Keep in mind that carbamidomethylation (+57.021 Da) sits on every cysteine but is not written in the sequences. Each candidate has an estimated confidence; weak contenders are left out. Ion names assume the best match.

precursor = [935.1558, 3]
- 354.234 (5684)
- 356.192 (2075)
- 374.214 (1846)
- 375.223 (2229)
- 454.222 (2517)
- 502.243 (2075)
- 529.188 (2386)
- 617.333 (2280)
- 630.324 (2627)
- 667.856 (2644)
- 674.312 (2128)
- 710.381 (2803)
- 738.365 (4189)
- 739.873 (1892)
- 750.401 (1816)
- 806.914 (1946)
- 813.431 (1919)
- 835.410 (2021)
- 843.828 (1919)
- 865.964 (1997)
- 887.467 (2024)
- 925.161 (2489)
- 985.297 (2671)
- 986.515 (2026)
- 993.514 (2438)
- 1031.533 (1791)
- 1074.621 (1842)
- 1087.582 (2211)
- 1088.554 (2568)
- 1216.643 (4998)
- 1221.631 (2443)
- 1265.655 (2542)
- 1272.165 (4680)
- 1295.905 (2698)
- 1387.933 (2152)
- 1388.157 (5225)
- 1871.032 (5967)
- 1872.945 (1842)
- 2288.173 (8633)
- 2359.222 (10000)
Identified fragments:
y6: 750.401
y7 +H: 887.467
y8 +V: 986.515
y18²⁺: 1087.582
y20 +GG: 2288.173
y21 +A: 2359.222
y23²⁺ +LA: 1272.165
b3 +LM[Oxidation]L: 374.214
b7: 630.324
b23²⁺: 1265.655
internal-PFWA: 502.243
Peptide: LM[Oxidation]LAAGGPLEPFWALYAVHNQPHVR
How sure: strong
Intensity explained: 34%
Bond coverage: 9 of 24
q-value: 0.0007
Observed mass: 2802.446 Da
Residues whose order the peaks leave open: L1-M2, P8-A17, N20-H23, V24-R25

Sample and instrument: Species sampled: Mus musculus. Sample conditions: material: sperm from caudal epididymis; time: 8 weeks old; multiplexed genotypes: Tmem232 knockout and wild type. The protease used was trypsin. Instrument of acquisition: timsTOF Pro. Peaks come from MaxQuant's processed lists, in which most multiply charged fragments are given as 1+.